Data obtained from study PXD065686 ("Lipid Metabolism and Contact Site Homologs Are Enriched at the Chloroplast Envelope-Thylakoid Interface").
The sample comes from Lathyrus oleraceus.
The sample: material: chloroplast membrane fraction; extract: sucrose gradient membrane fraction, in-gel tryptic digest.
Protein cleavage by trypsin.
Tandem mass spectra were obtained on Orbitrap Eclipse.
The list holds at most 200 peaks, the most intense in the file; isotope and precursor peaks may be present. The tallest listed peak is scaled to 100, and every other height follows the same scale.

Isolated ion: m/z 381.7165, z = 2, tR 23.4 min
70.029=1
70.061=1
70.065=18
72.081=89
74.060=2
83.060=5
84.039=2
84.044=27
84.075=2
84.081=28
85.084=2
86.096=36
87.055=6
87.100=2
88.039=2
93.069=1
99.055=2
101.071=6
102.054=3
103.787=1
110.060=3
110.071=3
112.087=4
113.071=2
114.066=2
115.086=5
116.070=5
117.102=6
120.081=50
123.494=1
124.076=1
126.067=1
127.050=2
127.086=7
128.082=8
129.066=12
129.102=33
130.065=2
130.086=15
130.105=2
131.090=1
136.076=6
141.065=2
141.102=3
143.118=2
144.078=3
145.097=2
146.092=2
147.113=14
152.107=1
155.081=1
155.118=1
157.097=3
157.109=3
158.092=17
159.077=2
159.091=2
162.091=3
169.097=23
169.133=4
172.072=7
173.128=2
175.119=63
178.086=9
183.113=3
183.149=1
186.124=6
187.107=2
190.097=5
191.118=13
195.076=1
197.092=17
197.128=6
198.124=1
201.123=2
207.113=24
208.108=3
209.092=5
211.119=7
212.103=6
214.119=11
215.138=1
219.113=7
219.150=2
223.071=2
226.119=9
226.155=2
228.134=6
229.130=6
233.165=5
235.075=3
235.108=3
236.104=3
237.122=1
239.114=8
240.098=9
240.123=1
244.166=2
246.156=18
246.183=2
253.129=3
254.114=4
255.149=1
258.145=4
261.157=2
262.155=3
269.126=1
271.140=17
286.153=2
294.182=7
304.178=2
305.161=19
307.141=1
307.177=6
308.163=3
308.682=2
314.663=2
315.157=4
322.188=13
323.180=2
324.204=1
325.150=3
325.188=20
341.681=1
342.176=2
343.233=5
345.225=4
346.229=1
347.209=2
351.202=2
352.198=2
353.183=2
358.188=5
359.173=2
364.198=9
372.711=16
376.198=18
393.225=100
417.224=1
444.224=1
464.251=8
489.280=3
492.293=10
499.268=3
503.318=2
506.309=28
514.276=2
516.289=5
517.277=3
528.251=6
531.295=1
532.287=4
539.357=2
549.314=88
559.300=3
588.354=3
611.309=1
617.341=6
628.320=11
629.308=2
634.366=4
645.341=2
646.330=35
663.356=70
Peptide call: VNGVAFR - 99%
Formula: C34H55N11O9
Calculated monoisotopic mass: 761.4184 Da
Mass error: +0.0 ppm
Bond coverage: 6 of 6
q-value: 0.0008
Protein match: Protein TIC 22-like, chloroplastic (KIW84_071927, A0A9D4VM10)
Protein positions: 148-154
Protein's organism: Pisum sativum
Observed mass: 761.418 Da
Residues whose order the peaks leave open: none
Ion assignments: 175.119 y1, 322.188 y2, 393.225 y3, 492.293 y4, 549.314 y5, 663.356 y6, 214.119 b2, 271.140 b3, 157.109 y1-H2O, 158.092 y1-NH3, 304.178 y2-H2O, 305.161 y2-NH3, 376.198 y3-NH3, 532.287 y5-NH3, 646.330 y6-NH3, 197.092 b2-NH3, 253.129 b3-H2O, 254.114 b3-NH3, 352.198 b4-H2O, 353.183 b4-NH3, 186.124 a2, 372.711 parent-H2O++, 129.102 GV-CO internal, 144.078 NG-CO internal, 157.097 GV internal, 172.072 NG internal, 191.118 AF-CO internal, 219.113 AF internal, 228.134 GVA internal, 342.176 NGVA internal, 72.081 imm. V, 87.055 imm. N, 112.087 imm. R-NH3, 120.081 imm. F, 130.105 GV-CO internal M+1